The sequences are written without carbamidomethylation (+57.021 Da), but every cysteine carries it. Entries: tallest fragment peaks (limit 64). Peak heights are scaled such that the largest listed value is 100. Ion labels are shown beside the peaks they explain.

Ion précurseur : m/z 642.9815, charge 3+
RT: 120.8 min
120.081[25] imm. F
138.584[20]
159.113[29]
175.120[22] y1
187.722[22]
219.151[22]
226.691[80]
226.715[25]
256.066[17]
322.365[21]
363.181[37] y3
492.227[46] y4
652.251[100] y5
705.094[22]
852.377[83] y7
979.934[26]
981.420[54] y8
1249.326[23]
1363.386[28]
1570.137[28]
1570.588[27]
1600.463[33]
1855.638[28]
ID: EKFEILSVESLCEGMR - fairly high
Molecular formula: C82H135N21O28S2 | Calculated monoisotopic mass: 1925.9227 Da | Precursor mass error: -0.0 ppm | Intensity explained: 45% | Backbone bonds with an ion: 6 of 15 | Protein match: Protein RRP5 homolog (PDCD11, Q14690) | Position in protein: 70-85 | Protein's organism: Homo sapiens | Measured neutral mass: 1925.923 Da | Residues the ladder does not order: E1-V8, S10-L11, G14-M15

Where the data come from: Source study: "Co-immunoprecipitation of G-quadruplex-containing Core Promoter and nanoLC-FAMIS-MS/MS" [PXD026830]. The sample under study is from Homo sapiens. The sample: strain: HEK293T; material: nuclear extract; extract: pull-down with biotinylated G4-containing core promoter DNA; treatment: vehicle (DMSO). Protein cleavage by trypsin. Peptides were fragmented with HCD and the spectra were recorded on Orbitrap Exploris 480.